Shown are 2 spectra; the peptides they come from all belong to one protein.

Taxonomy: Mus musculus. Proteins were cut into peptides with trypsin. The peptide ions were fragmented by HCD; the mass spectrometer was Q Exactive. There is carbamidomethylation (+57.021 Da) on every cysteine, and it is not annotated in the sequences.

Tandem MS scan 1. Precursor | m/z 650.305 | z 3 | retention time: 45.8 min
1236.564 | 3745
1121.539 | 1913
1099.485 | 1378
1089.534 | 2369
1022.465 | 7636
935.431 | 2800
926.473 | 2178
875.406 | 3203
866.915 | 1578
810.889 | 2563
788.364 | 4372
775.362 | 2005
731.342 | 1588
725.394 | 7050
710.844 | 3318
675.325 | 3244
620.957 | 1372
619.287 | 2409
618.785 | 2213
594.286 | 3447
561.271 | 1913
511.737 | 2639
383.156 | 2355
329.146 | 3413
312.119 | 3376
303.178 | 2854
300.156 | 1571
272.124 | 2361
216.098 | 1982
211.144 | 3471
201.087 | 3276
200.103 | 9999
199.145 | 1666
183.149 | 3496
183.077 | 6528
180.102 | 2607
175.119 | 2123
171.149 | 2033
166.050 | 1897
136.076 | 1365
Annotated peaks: 175.119 y1 | 594.286 y6 | 731.342 y7 | 788.364 y8 | 935.431 y9 | 1022.465 y10 | 511.737 y10^2 | 1121.539 y11 | 561.271 y11^2 | 1236.564 y12 | 618.785 y12^2 | 675.325 y13^2 | 710.844 y14^2 | 775.362 y15^2 | 810.889 y16^2 | 875.406 y17^2 | 200.103 b2 | 329.146 b3 | 183.077 b2-NH3 | 312.119 b3-NH3 | 383.156 b4-NH3 | 201.087 int EA | 272.124 int AEA | 300.156 int ALD | 619.287 y12^2 M+1
Peptide matches:
  AQEAEALDVSFGHSSSSAR [99%]

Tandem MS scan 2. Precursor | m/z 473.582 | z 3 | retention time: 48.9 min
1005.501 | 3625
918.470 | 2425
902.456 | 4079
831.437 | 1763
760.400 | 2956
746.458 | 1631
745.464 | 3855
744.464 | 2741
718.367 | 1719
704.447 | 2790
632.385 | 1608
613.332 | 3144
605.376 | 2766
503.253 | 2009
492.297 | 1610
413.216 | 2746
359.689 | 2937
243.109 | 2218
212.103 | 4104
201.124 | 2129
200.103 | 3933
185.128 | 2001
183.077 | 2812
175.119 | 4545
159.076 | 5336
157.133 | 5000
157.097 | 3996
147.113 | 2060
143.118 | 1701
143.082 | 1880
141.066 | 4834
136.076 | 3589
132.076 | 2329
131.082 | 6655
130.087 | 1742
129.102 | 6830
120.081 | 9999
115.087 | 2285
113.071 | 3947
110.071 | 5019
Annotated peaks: 147.113 y1 | 413.216 y3 | 613.332 y5 | 760.400 y6 | 831.437 y7 | 918.470 y8 | 1005.501 y9 | 503.253 y9^2 | 159.076 b2 | 129.102 y1-H2O | 130.087 y1-NH3 | 141.066 b2-H2O | 212.103 b3-H2O | 131.082 a2 | 115.087 int AA-CO | 143.082 int AA | 157.133 int AL-CO | 185.128 int AL | 201.124 int LS | 110.071 imm H | 120.081 imm F
Peptide matches:
  GTAALSSAFSLHEK [99%]

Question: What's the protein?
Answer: Protein piccolo (Pclo, Q9QYX7).